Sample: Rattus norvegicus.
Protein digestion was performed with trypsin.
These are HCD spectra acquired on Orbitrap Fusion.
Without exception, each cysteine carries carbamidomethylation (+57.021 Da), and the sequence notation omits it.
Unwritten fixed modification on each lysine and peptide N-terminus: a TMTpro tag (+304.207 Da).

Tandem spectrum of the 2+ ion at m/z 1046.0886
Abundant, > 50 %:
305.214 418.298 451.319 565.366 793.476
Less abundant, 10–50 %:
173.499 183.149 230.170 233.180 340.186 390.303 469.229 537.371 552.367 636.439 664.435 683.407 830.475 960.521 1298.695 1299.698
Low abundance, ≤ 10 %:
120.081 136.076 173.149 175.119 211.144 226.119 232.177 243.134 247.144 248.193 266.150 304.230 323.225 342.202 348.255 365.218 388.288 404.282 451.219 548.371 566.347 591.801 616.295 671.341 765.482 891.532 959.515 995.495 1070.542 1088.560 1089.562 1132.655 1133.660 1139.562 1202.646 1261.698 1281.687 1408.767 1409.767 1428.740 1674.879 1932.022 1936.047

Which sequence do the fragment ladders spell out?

Precursor record: m/z 1046.0886 | charge 2+ | neutral mass 2090.163 Da.

With water plus a proton (19.018) as the starting point, the y ladder from the C-terminus reads:
y1 451.319: +432.301 = K(+304.21)
y2 552.367: +101.048 = T
y3 683.407: +131.040 = M
y4 830.475: +147.068 = F
y5 959.515: +129.040 = E
y6 1088.560: +129.045 = E
y8 1298.695: +210.135 = a gap that could be L/I + P
Beyond the last y ion, up to the whole peptide (MH+): 792.47 = an open gap

b ions: N-terminus first, starting mass one proton (1.007):
b1 418.298: +417.291 = L/I with the terminal +304.21
b2 565.366: +147.068 = F
b3 664.435: +99.069 = V
b4 793.476: +129.041 = E
b? 1132.655: +339.179 = an open gap
b? 1261.698: +129.043 = E
b? 1408.767: +147.069 = F
How far from the last b ion to MH+ minus water? 664.39 = an open gap

What the steps support is LFVE[210.135 Da]EEFMTK; they leave the rest open. L is written for L/I.

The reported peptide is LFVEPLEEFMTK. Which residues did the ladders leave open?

210.135 Da is PL, whose residues add up to 210.137.
Peptide mass: 2090.162 Da (calculated).

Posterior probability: 0.99
Interpreted peaks: 120.081 is F immonium | 183.149 is internal-PL-CO | 211.144 is internal-PL | 243.134 is internal-LE | 247.144 is internal-FV | 305.214 is cleaved tag | 340.186 is internal-EPL | 390.303 is a1 | 418.298 is b1 | 451.319 is y1 | 469.229 is internal-EPLE | 537.371 is a2 | 552.367 is y2 | 565.366 is b2 | 616.295 is internal-PLEEF | 636.439 is a3 | 664.435 is b3 | 683.407 is y3 | 765.482 is a4 | 793.476 is b4 | 830.475 is y4 | 959.515 is y5 | 960.521 is y5 isotope | 1070.542 is y6-H2O | 1088.560 is y6 | 1089.562 is y6 isotope | 1132.655 is b7 | 1261.698 is b8 | 1298.695 is y8 | 1299.698 is y8 isotope | 1408.767 is b9 | 1409.767 is b9 isotope